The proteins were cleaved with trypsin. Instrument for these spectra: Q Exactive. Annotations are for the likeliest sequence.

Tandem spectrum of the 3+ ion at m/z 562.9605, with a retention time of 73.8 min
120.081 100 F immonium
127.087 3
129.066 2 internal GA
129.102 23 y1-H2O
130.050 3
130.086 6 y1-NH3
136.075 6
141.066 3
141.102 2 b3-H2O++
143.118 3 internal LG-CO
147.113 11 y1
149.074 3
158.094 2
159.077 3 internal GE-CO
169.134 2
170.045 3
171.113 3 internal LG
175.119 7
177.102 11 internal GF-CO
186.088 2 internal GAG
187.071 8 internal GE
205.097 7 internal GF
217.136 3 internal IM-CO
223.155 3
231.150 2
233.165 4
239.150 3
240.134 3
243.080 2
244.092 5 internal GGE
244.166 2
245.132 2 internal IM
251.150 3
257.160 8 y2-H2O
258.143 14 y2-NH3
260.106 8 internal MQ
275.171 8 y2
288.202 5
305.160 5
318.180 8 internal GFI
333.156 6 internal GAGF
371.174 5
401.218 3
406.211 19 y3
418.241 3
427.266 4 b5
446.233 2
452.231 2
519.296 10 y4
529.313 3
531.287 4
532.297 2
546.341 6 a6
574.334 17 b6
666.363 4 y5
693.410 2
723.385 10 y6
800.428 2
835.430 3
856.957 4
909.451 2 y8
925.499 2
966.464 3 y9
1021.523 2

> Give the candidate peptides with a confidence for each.
1. KLGAGFFGGEGFIMQK [0.99]

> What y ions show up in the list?
y1, y2, y3, y4, y5, y6, y8 and y9.

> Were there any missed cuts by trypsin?
The chain stayed uncut after K1, which makes 1.

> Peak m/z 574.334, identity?
m/z 574.334, ion b6, the first 6 residues (KLGAGF), charge 1+.

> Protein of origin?
TIGR00266 family protein (TDE_0845, Q73PF4), residues 116 to 131.